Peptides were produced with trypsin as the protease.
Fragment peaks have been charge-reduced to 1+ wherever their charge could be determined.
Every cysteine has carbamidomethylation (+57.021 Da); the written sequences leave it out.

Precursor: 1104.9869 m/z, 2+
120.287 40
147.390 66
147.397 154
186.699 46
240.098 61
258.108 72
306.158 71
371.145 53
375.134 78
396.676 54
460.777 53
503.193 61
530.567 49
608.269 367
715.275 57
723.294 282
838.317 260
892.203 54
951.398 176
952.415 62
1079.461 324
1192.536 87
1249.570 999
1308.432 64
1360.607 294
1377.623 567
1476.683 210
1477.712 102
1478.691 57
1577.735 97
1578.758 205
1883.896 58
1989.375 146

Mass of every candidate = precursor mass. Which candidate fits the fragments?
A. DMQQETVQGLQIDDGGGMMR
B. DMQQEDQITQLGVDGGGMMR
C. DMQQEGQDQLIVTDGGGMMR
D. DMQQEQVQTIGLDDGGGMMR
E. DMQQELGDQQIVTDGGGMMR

Answer: A

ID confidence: confident, 99%
What each peak is: 306.158 [y2+], 608.269 [y6+], 723.294 [y7+], 838.317 [y8+], 951.398 [y9+], 1079.461 [y10+], 1192.536 [y11+], 1249.570 [y12+], 1377.623 [y13+], 1476.683 [y14+], 1577.735 [y15+], 375.134 [b3+], 503.193 [b4+], 1360.607 [y13-NH3+], 715.275 [b6-H2O+], 240.098 [int QE-H2O], 258.108 [int QE]